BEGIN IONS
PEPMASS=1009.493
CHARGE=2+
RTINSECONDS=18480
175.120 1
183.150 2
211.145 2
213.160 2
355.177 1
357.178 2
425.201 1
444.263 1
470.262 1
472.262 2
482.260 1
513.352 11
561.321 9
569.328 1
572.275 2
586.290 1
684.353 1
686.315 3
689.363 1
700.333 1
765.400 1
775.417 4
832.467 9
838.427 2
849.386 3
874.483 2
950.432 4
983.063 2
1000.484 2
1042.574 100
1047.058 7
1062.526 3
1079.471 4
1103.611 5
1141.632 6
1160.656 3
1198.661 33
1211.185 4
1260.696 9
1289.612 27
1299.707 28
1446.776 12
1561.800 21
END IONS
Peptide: AWPLFNPLETYNFYDK (confidence 90%)
Chemical formula: C99H132N20O26 | Cleavages seen: 8 of 15 | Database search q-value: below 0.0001 | Protein: Transmembrane 9 superfamily member (BN1205_032070, B9PSX1) | Taxon: Toxoplasma gondii | Measured neutral mass: 2016.971 Da
Explained peaks:
425.201,y3
572.275,y4
686.315,y5
849.386,y6
950.432,y7
1079.471,y8
1289.612,y10
355.177,b3
1000.484,prec-H2O++
Probably mixed in: VLLQDFTGVPAVVDLAAMR (2+, m/z 1008.06): y1 175.120, b2 213.160, y5 561.321, b5 569.328, y7 775.417, y8 874.483, y10 1042.574, b11 1141.632, y12 1198.661, y13 1299.707, y14 1446.776

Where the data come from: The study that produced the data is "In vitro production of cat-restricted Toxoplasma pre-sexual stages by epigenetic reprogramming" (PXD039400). Species in the dataset: Homo sapiens and Toxoplasma gondii RH. Sample details: strain: RH AP2XII-1 mAID / AP2XI-2 mAID; material: infected human foreskin fibroblast cells; genotype: AP2XII-1 and AP2XI-2 conditional double knockdown (auxin-inducible degron); treatment: indole-3-acetic acid (AP2 depletion); time: 48 h; medium: DMEM with 10% fetal bovine serum. The enzyme used for digestion was trypsin. MS/MS acquired on Q Exactive HF.